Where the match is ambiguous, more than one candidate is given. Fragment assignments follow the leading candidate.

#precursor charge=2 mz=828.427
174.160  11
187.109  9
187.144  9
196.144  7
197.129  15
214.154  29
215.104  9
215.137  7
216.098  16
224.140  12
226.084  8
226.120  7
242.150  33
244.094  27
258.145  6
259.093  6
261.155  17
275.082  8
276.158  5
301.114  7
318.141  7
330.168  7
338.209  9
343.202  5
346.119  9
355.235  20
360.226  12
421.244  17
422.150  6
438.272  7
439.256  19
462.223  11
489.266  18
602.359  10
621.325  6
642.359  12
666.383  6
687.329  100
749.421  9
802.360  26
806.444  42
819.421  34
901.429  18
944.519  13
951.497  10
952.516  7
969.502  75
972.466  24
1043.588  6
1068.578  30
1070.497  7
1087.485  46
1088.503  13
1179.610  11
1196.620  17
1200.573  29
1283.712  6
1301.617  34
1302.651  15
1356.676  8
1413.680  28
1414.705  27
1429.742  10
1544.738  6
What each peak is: 187.109 int(VD-CO); 187.144 int(LT-CO); 197.129 int(LT-H2O); 214.154 a2; 215.104 int(VD); 215.137 int(LT); 224.140 b2-H2O; 226.120 int(PQ); 242.150 b2; 258.145 y2-H2O; 259.093 int(EE); 276.158 y2; 330.168 int(TLD); 338.209 b3-NH3; 355.235 b3; 438.272 b4-H2O; 439.256 b4-NH3; 462.223 y4; 666.383 b6-H2O; 687.329 y6; 802.360 y7; 819.421 precursor-H2O²⁺; 901.429 y8; 952.516 b9-NH3; 972.466 y9; 1087.485 y10; 1200.573 y11; 1301.617 y12; 1414.705 y13
Top hit: QLLTLDAVDPQGEEK
Est. probability: 99%
Share of listed intensity explained: 53% | Bonds covered: 10 of 14 | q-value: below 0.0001 | Source protein: BAG family molecular chaperone regulator 5 (Bag5, A0A9J7G020) | Protein positions: 418-432 | Taxon: Cricetulus griseus | Precursor neutral mass: 1654.839 Da

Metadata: Material from Cricetulus griseus was analysed. Sample conditions: strain: CHO-K1 (monoclonal antibody producing); material: cells; medium: SFM-II; treatment: 37 °C (no shift). The proteins had been digested by trypsin. Data were collected with HCD fragmentation on Orbitrap Eclipse.